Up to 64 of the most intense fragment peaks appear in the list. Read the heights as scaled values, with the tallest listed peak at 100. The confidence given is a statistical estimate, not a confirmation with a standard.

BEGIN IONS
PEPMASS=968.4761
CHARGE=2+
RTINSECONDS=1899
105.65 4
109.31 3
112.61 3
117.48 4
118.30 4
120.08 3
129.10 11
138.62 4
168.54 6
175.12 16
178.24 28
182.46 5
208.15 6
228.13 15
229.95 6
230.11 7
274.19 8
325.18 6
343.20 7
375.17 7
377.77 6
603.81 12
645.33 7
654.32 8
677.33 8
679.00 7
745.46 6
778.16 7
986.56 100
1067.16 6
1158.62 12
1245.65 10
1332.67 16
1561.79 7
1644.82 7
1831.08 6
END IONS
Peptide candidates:
#1 VQM(ox)TQSSGDPGSSSGILIR, 0.90
Molecular formula: C78H134N24O31S
Calculated mass: 1934.9368 Da
Precursor mass error: +0.5 ppm
Order not fixed by the main ion series: V1-Q2, T4-Q5, G8-D9, P10-S12, S13-I18
What each peak is: 175.12 = y1 +R | 745.46 = y7 | 986.56 = y10 +PGS | 1158.62 = y12 +GD | 1245.65 = y13 +S | 1332.67 = y14 +S | 1561.79 = y16 +TQ | 228.13 = b2 +VQ | 375.17 = b3 +M(ox) | 1644.82 = y17-CH4SO | 230.11 = int TQ

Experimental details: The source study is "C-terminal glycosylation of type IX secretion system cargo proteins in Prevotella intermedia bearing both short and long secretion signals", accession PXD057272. Origin (species): Prevotella intermedia ATCC 25611 = DSM 20706. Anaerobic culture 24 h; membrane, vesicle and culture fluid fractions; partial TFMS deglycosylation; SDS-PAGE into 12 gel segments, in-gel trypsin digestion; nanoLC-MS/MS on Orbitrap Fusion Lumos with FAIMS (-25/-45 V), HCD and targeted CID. Sample conditions: strain: ATCC 25611; medium: brain-heart infusion and tryptic soy broth with hemin, vitamin K and cysteine; time: 24 h growth. Enzyme used for proteolysis: trypsin. Instrument | Orbitrap Fusion Lumos.